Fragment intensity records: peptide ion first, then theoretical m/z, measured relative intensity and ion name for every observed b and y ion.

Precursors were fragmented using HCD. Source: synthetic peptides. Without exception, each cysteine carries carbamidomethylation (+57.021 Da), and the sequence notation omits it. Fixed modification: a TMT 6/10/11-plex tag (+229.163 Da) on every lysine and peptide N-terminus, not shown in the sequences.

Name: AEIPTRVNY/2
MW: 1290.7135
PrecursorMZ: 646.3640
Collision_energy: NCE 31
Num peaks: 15
182.081 3 y1
296.124 10 y2
301.207 19 b1
430.250 64 b2
449.271 36 b6 2+
498.806 7 b7 2+
543.334 100 b3
551.294 4 y4
555.827 27 b8 2+
640.387 3 b4
652.341 2 y5
741.434 15 b5
749.394 50 y6
862.478 48 y7
991.521 30 y8

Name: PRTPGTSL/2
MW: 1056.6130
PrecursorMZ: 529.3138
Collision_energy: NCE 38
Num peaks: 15
132.102 52 y1
219.134 100 y2
320.182 7 y3
327.223 5 b1
369.727 18 b5 2+
420.250 45 b6 2+
463.766 87 b7 2+
474.256 49 y5
483.324 19 b2
575.304 9 y6
584.372 11 b3
731.405 4 y7
738.446 13 b5
839.494 21 b6
926.526 10 b7

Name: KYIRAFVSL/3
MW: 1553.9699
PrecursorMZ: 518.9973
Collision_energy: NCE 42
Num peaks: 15
132.102 88 y1
219.134 100 y2
294.218 22 b1 2+
375.749 66 b2 2+
432.291 59 b3 2+
510.342 28 b4 2+
545.860 25 b5 2+
587.428 9 b1
619.395 69 b6 2+
668.929 19 b7 2+
692.409 12 y6
712.445 6 b8 2+
750.491 6 b2
805.493 6 y7
968.556 19 y8

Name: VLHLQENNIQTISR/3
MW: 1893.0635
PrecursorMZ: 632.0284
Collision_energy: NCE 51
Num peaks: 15
175.119 15 y1
262.151 7 y2
290.194 15 b3 2+
329.239 91 b1
346.736 1 b4 2+
375.235 4 y3
410.766 2 b5 2+
442.323 100 b2
475.287 1 b6 2+
476.283 5 y4
579.382 30 b3
604.341 5 y5
692.466 3 b4
717.425 2 y6
831.468 1 y7

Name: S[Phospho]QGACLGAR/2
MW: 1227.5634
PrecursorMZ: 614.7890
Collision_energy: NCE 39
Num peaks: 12
175.119 100 y1
246.156 10 y2
303.178 25 y3
397.169 25 b1
416.262 19 y4
576.292 21 y5
582.249 9 b3
647.329 14 y6
653.286 20 b4
704.351 42 y7
813.316 14 b5
832.409 34 y8

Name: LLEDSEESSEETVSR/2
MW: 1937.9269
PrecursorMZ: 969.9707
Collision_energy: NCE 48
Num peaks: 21
175.119 67 y1
262.151 20 y2
343.254 100 b1
361.219 11 y3
456.338 37 b2
462.267 27 y4
585.381 23 b3
591.310 14 y5
700.408 45 b4
720.352 3 y6
787.440 17 b5
807.384 3 y7
894.416 7 y8
916.482 20 b6
1023.459 2 y9
1045.525 8 b7
1132.557 2 b8
1219.589 1 b9
1239.534 7 y11
1348.632 1 b10
1354.560 2 y12

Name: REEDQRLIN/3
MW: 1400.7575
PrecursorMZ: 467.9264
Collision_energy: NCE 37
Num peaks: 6
133.061 28 y1
322.682 16 b3 2+
379.711 15 y6 2+
380.195 100 b4 2+
444.233 18 y7 2+
643.389 20 y5

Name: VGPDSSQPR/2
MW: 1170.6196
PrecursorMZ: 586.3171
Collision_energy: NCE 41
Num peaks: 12
175.119 35 y1
272.172 43 y2
329.239 51 b1
386.260 28 b2
400.230 7 y3
574.294 100 y5
598.340 59 b4
685.372 19 b5
772.404 26 b6
786.374 11 y7
843.396 61 y8
900.462 18 b7

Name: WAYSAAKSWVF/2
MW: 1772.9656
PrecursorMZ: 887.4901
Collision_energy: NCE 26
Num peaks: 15
416.250 13 b1
487.287 11 b2
618.861 20 b7 2+
650.350 8 b3
662.377 14 b8 2+
737.382 3 b4
755.416 44 b9 2+
804.951 100 b10 2+
808.419 5 b5
879.456 6 b6
966.561 4 y6
1037.598 5 y7
1124.630 7 y8
1287.693 7 y9
1358.731 6 y10

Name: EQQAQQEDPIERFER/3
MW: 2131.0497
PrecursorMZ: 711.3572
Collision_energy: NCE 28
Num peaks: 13
175.119 8 y1
304.169 8 y4 2+
359.213 2 b1
473.759 100 y7 2+
487.271 2 b2
531.272 6 y8 2+
615.330 3 b3
686.367 3 b4
814.426 2 b5
887.429 1 y14 2+
979.476 3 b14 2+
1071.527 1 b7
1186.554 9 b8

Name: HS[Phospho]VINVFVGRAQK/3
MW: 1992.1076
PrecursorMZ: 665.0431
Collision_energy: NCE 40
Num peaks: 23
184.118 3 b1 2+
366.240 7 y4 2+
367.229 50 b1
373.694 3 b4 2+
376.276 100 y1
394.751 7 y5 2+
430.715 20 b5 2+
444.285 7 y6 2+
480.249 7 b6 2+
504.334 27 y2
517.819 9 y7 2+
567.353 6 y8 2+
575.371 43 y3
624.375 21 y9 2+
680.917 22 y10 2+
730.451 23 y11 2+
731.473 5 y4
788.494 11 y5
887.562 7 y6
1034.631 14 y7
1133.699 7 y8
1247.742 12 y9
1360.826 8 y10

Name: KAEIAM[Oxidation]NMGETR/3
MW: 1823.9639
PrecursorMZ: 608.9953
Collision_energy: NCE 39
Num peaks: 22
175.119 31 y1
276.167 82 y2
294.218 12 b1 2+
329.736 9 b2 2+
394.258 100 b3 2+
405.209 3 y3
450.800 36 b4 2+
462.231 11 y4
486.318 47 b5 2+
559.836 9 b6 2+
593.271 8 y5
616.857 12 b7 2+
682.378 1 b8 2+
707.314 10 y6
710.888 3 b9 2+
775.410 2 b10 2+
787.508 6 b3
825.933 1 b11 2+
854.349 1 y7
900.592 3 b4
925.387 1 y8
971.629 4 b5